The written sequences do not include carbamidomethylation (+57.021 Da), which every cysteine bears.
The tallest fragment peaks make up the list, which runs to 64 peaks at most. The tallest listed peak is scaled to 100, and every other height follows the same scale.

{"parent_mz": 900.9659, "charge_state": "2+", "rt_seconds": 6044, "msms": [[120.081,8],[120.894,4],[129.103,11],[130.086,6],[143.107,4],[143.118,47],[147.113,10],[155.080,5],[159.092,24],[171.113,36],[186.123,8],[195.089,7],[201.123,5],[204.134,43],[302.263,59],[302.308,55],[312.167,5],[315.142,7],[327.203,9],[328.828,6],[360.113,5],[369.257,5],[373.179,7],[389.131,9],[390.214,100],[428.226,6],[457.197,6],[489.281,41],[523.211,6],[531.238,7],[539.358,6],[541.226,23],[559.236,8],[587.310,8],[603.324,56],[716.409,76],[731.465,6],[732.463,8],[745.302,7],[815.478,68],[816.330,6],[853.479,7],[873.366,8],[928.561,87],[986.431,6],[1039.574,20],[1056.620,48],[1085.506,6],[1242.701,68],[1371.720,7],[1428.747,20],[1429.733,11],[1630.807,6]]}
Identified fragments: 147.113: y1, 204.134: y2, 390.214: y3, 489.281: y4, 603.324: y5, 716.409: y6, 815.478: y7, 928.561: y8, 1056.620: y9, 1242.701: y10, 1428.747: y12, 1630.807: y14, 171.113: b2, 559.236: b6, 873.366: b8, 129.103: y1-H2O, 130.086: y1-NH3, 186.123: y2-H2O, 541.226: b6-H2O, 143.118: a2, 531.238: a6, 201.123: int LS, 327.203: int VLN, 389.131: int SDGE, 159.092: imm(W)
First choice: GLSDGEWQLVLNVWGK (near certain, 99%)
Calculated mass: 1799.9206 Da; Cleavages seen: 12 of 15; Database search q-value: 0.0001; Species: Homo sapiens; Measured neutral mass: 1799.917 Da; Order not fixed by the main ion series: G1-L2, S3-D4, G5-E6

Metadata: Taxon: Homo sapiens. Experimental condition: material: sural nerve. Protease used: trypsin. These are HCD spectra acquired on Q Exactive HF.